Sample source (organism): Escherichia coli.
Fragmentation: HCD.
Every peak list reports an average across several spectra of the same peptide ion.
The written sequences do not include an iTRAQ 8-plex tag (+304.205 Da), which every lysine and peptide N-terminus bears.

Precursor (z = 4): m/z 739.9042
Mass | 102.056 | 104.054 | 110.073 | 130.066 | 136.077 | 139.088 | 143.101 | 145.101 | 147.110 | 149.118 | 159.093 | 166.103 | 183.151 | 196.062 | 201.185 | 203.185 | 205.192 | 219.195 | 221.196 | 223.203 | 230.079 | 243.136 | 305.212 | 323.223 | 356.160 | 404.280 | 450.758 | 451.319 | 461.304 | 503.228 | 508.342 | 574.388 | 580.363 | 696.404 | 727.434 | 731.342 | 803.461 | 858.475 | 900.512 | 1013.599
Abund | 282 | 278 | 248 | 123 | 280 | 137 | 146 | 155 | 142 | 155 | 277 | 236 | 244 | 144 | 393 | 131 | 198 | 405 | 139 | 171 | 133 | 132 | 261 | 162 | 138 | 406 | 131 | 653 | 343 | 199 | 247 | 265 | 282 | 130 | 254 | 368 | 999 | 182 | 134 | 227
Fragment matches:
- 102.056: E immonium
- 104.054: M immonium
- 230.079: GGD internal
- 243.136: LE internal
- 305.212: intact tag
- 356.160: PGSN internal
- 404.280: b1
- 451.319: y1
- 461.304: b2
- 503.228: PGSNF internal
- 574.388: b3
- 580.363: y2
- 727.434: y3
- 803.461: b6
- 858.475: y4
- 900.512: b7
- 1013.599: b8
Peptide: VGIGGDPIPGSNFIDILEMFEK (high)
Bond coverage: 10 of 21 | Species: Escherichia coli | Order not shown by the fragments: G4-D6, P9-E18